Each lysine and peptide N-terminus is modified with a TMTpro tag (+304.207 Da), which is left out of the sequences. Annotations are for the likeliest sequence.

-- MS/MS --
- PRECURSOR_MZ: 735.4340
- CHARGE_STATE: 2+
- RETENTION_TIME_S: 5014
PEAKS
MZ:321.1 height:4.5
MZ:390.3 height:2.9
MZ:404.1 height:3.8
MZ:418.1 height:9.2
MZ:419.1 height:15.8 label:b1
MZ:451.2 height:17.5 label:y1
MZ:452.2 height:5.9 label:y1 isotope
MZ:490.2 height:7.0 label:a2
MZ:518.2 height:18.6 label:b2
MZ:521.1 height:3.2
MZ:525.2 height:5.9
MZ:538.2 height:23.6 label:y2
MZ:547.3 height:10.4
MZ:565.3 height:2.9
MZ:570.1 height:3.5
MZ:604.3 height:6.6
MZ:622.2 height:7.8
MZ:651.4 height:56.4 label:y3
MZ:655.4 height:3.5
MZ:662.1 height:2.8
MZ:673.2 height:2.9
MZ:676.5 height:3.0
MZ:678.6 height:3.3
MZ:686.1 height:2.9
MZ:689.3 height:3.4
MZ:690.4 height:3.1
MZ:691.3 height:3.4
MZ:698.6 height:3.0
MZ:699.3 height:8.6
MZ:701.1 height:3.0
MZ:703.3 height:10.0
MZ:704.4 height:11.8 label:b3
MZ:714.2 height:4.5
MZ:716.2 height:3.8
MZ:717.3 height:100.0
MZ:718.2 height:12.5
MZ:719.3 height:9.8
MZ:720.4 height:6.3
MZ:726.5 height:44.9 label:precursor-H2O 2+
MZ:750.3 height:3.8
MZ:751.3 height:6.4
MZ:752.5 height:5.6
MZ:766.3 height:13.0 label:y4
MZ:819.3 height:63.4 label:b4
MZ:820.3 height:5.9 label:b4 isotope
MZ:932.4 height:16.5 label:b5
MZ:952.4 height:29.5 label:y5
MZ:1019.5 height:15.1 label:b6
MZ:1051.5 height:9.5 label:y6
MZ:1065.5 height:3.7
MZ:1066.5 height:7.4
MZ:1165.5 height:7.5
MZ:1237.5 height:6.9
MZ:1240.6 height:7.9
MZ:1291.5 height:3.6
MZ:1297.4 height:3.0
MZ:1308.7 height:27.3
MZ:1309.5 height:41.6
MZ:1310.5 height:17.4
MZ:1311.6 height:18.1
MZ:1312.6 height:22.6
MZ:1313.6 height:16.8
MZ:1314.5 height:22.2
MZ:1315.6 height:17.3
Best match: NVWDLSK, probability 99%
Error: -0.0 ppm; Bonds covered: 6 of 6; Neutral mass: 1468.853 Da; Termini: one end was not made by the enzyme

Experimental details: Sample origin: Homo sapiens. The study examines how the acetyltransferase KAT8 acts within the NSL and MSL complexes in human cells. For this interactome part, FLAG-tagged NSL complex members (KANSL2, KANSL3, KAT8) were immunoprecipitated from THP-1 cells and compared with parental THP-1 cells, four replicates each, multiplexed with TMTpro. Sample conditions: strain: THP-1; material: cells, anti-FLAG immunoprecipitate; treatment: anti-FLAG pull-down; mixed bait: parental, FLAG-KANSL2, FLAG-KANSL3, FLAG-KAT8. Peptides were produced with trypsin as the protease. The peptide ions were fragmented by CID; the mass spectrometer was Orbitrap Fusion Lumos. Expect fragment mass errors of up to 0.5 m/z.